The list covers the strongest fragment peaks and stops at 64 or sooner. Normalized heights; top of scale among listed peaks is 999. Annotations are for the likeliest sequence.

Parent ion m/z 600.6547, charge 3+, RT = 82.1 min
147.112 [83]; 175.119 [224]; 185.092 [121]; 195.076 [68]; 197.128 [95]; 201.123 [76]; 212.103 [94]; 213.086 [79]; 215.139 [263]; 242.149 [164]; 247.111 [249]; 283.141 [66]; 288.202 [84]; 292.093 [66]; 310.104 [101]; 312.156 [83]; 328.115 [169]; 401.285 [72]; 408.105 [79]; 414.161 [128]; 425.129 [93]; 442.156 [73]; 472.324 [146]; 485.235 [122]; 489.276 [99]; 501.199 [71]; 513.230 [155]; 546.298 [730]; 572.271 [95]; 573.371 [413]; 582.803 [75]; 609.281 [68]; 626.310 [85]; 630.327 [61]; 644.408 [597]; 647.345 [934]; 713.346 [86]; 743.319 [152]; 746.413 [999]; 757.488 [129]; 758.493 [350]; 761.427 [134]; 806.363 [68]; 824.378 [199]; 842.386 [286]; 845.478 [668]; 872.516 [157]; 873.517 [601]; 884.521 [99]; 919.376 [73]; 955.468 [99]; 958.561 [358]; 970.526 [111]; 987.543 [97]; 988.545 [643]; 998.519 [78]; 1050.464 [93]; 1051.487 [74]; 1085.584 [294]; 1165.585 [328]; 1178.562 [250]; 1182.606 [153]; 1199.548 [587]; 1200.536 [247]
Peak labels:
175.119	y1
489.276	y4
546.298	y5
647.345	y6
746.413	y7
845.478	y8
958.561	y9
743.319	b7
842.386	b8
955.468	b9
312.156	b3-H2O
824.378	b8-H2O
215.139	a2
414.161	int PSDN
513.230	int PSDNV
626.310	int PSDNVL
Peptide: EISPSDNVLVVTGSINR
Estimated confidence: almost certain
PTMs: none
Formula: C76H130N22O28
Calculated monoisotopic mass: 1798.9425 Da
Bonds covered: 8 of 16
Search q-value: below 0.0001
Measured neutral mass: 1798.942 Da
Further peaks fit a co-eluting peptide: NPDDLATAILR (2+), giving b2 212.103, y2 288.202, y3 401.285, b4 442.156, y4 472.324, y5 573.371, y6 644.408, y7 757.488, y8 872.516, y9 987.543

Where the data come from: The sample: organism: Cuerna striata; material: spermatostyles (pooled from several males); extract: SDS-PAGE gel slice, in-gel tryptic digest; fraction: gel slice 2. Digestion: trypsin. Which instrument? Orbitrap Fusion Lumos.